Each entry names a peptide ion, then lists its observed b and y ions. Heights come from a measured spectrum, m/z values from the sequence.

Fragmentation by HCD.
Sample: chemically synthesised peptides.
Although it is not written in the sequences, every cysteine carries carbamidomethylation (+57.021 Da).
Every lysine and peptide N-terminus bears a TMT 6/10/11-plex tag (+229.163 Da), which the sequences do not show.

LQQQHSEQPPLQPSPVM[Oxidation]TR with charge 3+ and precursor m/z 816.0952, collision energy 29
175.119 5 y1
276.167 3 y2
310.165 3 y5²⁺
343.254 7 b1
353.681 1 y6²⁺
402.208 2 y7²⁺
423.202 2 y3
432.748 28 b5²⁺
471.313 12 b2
476.264 38 b6²⁺
540.785 46 b7²⁺
599.371 20 b3
604.815 100 b8²⁺
619.323 7 y5
619.832 76 y11²⁺
653.341 25 b9²⁺
701.867 3 b10²⁺
706.355 5 y6
727.430 54 b4
758.409 9 b11²⁺
803.408 77 y7
822.439 10 b12²⁺
864.489 25 b5
931.467 13 y8
951.521 10 b6
1044.551 7 y9
1080.564 27 b7
1141.603 25 y10
1208.622 69 b8
1238.656 36 y11
1366.715 3 y12
1495.757 2 y13
1515.812 1 b11
1582.789 2 y14

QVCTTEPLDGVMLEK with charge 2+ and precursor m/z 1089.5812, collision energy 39
358.229 100 b1
376.276 58 y1
457.297 44 b2
505.318 29 y2
617.328 28 b3
618.402 22 y3
718.376 21 b4
749.443 26 y4
819.423 20 b5
848.511 4 y5
905.533 44 y6
948.466 42 b6
1020.560 9 y7
1045.519 3 b7
1133.644 2 y8
1158.603 4 b8
1230.697 23 y9
1273.630 10 b9
1330.651 4 b10
1359.739 2 y10
1429.719 2 b11
1460.787 2 y11
1560.760 1 b12

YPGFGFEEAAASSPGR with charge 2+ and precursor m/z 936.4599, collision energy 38
175.119 15 y1
232.140 1 y2
329.193 26 y3
393.234 100 b1
416.225 11 y4
490.286 4 b2
503.257 10 y5
547.308 9 b3
574.294 11 y6
645.331 10 y7
694.376 8 b4
716.369 28 y8
740.347 4 y15²⁺
751.398 12 b5
845.411 22 y9
898.466 9 b6
974.454 9 y10
1027.509 6 b7
1121.522 7 y11
1156.551 6 b8
1178.544 17 y12
1227.588 5 b9
1298.625 3 b10
1325.612 7 y13
1369.663 2 b11
1382.634 10 y14
1479.686 50 y15
1697.801 1 b15

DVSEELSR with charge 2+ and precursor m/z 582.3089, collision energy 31
175.119 58 y1
262.151 6 y2
345.197 41 b1
375.235 52 y3
444.266 19 b2
504.278 40 y4
531.298 12 b3
633.320 3 y5
660.340 55 b4
720.352 21 y6
789.383 100 b5
819.421 45 y7
902.467 43 b6
989.499 32 b7

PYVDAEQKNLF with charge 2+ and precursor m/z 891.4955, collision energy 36
327.223 4 b1
490.286 48 b2
589.355 31 b3
695.393 29 b8²⁺
704.382 100 b4
750.471 25 y4
752.414 71 b9²⁺
775.419 22 b5
808.956 26 b10²⁺
878.530 32 y5
904.461 56 b6
1007.572 17 y6
1032.520 33 b7
1078.609 60 y7
1193.636 33 y8
1292.705 20 y9
1455.768 12 y10

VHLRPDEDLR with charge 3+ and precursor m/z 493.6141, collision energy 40
175.119 35 y1
233.652 5 b2²⁺
288.203 100 y2
329.239 15 b1
368.245 7 b4²⁺
372.680 3 y6²⁺
403.230 2 y3
466.298 23 b2
474.285 23 b6²⁺
507.272 2 y8²⁺
532.273 8 y4
538.806 6 b7²⁺
575.802 2 y9²⁺
579.382 4 b3
596.320 52 b8²⁺
647.299 3 y5
652.862 2 b9²⁺
744.352 15 y6

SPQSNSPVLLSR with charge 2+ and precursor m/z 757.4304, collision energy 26
175.119 22 y1
317.202 100 b1
599.333 22 y11²⁺
830.421 11 b6
1026.542 11 b8
1197.659 67 y11

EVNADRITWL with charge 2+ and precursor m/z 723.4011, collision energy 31
132.102 3 y1
318.181 29 y2
359.213 65 b1
419.229 7 y3
457.748 61 b6²⁺
458.281 27 b2
514.290 14 b7²⁺
564.814 42 b8²⁺
572.324 18 b3
643.361 16 b4
657.854 68 b9²⁺
688.414 100 y5
758.388 93 b5
803.441 4 y6
874.478 9 y7
914.489 2 b6
988.521 21 y8
1087.589 36 y9
1128.621 5 b8